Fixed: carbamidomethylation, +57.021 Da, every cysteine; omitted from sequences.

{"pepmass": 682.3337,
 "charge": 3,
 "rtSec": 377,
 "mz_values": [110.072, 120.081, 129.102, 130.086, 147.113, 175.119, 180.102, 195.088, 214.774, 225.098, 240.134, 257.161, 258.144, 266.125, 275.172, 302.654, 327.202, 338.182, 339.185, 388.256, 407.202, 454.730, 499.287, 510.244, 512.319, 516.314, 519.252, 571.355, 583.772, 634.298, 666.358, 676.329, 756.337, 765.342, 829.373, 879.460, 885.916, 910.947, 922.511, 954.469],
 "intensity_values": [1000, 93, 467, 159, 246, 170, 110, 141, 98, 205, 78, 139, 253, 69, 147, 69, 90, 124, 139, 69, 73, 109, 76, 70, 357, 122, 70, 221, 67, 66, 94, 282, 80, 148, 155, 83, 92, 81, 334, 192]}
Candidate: HSGRPGGMKEETFDQLQK
Match confidence: 99%
Modifications: none
Molecular formula: C86H137N27O29S
Monoisotopic mass: 2043.9796 Da
Precursor mass error: -0.2 ppm
Backbone bonds with an ion: 10 of 17
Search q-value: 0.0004
Species: Brachypodium distachyon
Order taken from the database: G3-K9, F13-D14
Assignments:
147.11  y1
275.17  y2
388.26  y3
516.31  y4
879.46  y7
910.95  y16++
954.47  y17++
225.10  b2
454.73  b9++
519.25  b10++
583.77  b11++
634.30  b12++
765.34  b14++
829.37  b15++
885.92  b16++
129.10  y1-H2O
130.09  y1-NH3
257.16  y2-H2O
258.14  y2-NH3
499.29  y4-NH3
510.24  b10-H2O++
756.34  b14-H2O++
676.33  precursor-H2O+++
110.07  H immonium
120.08  F immonium

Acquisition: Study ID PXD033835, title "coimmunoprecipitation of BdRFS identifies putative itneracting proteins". The origin of the sample is Brachypodium distachyon. The study looks for proteins that interact with the Brachypodium distachyon Regulator of Stress and Flowering protein (BdRFS) in healthy leaf tissue. An N-terminally His-SUMO-tagged BdRFS, truncated by its first 45 residues to make it soluble, was used as bait for co-immunoprecipitation, and the eluted proteins were identified by LC-MS/MS. Sample conditions: material: leaf; health: healthy; extract: co-immunoprecipitation eluate, in-gel trypsin digest. Enzymatic digestion was performed using trypsin. MS instrument: Q Exactive HF | fragmentation: HCD.